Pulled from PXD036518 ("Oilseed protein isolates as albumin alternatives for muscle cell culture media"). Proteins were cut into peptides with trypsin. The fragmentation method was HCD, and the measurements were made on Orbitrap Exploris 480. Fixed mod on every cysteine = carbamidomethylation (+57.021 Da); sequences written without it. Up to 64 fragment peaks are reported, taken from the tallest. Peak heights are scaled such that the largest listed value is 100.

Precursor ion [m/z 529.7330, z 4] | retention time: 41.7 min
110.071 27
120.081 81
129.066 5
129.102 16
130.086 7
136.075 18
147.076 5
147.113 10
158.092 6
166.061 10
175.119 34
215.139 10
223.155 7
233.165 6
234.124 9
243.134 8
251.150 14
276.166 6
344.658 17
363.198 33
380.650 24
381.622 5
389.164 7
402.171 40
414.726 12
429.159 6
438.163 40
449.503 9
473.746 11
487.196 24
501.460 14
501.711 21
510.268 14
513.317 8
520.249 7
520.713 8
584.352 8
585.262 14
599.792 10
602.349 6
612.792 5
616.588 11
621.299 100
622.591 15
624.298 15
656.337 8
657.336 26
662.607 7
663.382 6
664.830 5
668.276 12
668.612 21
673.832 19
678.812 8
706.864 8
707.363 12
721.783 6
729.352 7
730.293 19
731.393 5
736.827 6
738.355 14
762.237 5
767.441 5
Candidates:
  LHENIDDPERSDFFSTR, carrying a potassium ion in place of a proton (+37.956 Da) at an undetermined site (85%)
  IHENIDDPERSDFFSTR, carrying a potassium ion in place of a proton (+37.956 Da) at an undetermined site (5%)
The I/L forms fit the peaks equally well.
Precursor neutral mass: 2114.903 Da
Fragment assignments for the leading candidate:
- 110.07: Imm-H
- 120.08: Imm-F
- 158.09: y1-NH3+
- 175.12: y1+
- 223.16: a2+
- 251.15: b2+
- 276.17: y2+
- 363.20: y3+
- 380.65: b6++
- 429.16: b7-H2O++
- 438.16: b7++
- 487.20: b12+++
- 501.46: y16++++
- 501.71: y16++++ M+1
- 510.27: y4+
- 585.26: internal-PERSD
- 612.79: y10-NH3++
- 621.30: y10++
- 622.59: y15+++
- 657.34: y5+
- 668.28: y16+++
- 668.61: y16+++ M+1
- 678.81: y11++
- 721.78: b12-NH3++
- 730.29: b12++